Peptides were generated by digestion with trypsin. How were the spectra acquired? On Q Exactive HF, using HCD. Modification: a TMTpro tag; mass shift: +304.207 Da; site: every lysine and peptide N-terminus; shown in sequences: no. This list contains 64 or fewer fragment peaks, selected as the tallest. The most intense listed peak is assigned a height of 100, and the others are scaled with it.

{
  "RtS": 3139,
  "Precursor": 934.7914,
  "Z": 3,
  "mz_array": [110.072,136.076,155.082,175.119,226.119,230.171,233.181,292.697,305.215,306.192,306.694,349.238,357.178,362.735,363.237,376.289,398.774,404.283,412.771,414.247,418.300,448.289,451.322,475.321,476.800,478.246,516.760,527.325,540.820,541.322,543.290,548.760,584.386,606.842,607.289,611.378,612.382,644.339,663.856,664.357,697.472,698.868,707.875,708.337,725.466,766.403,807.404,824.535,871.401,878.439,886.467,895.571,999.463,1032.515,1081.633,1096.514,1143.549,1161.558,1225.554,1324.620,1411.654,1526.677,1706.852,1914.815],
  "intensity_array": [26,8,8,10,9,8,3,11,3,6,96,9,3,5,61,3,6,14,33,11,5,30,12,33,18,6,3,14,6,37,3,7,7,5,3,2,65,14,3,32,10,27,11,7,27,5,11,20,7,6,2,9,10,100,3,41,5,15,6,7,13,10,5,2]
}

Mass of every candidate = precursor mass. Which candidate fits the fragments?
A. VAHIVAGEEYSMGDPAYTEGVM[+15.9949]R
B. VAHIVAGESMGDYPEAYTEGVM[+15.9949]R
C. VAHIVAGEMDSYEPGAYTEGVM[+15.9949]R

Option C: VAHIVAGEMDSYEPGAYTEGVM[+15.9949]R. Matches (b and y ions) = 18 for A, 18 for B and 26 for C.

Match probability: 99%
Assignments: Imm-H (110.072), Imm-Y (136.076), internal-PG (155.082), y1 (175.119), internal-PGA (226.119), tag ion (305.215), b3++ (306.694), internal-VAGE (357.178), b4++ (363.237), a1 (376.289), b1 (404.283), b5++ (412.771), y4-CH4SO (414.247), b6++ (448.289), b2 (475.321), b7++ (476.800), y4 (478.246), y10-CH4SO++ (516.760), b8++ (541.322), y5-CH4SO (543.290), y10++ (548.760), a3 (584.386), b9++ (606.842), y5 (607.289), b3 (612.382), y6-CH4SO (644.339), b10++ (664.357), a4 (697.472), b11-H2O++ (698.868), b11++ (707.875), y6 (708.337), b4 (725.466), y7-CH4SO (807.404), b5 (824.535), y7 (871.401), y8-CH4SO (878.439), b6 (895.571), y9 (999.463), y10-CH4SO (1032.515), b8 (1081.633), y10 (1096.514), y11-CH4SO (1161.558), y11 (1225.554), y12-CH4SO (1324.620), y13-CH4SO (1411.654), y14-CH4SO (1526.677), b13 (1706.852), y18-CH4SO (1914.815)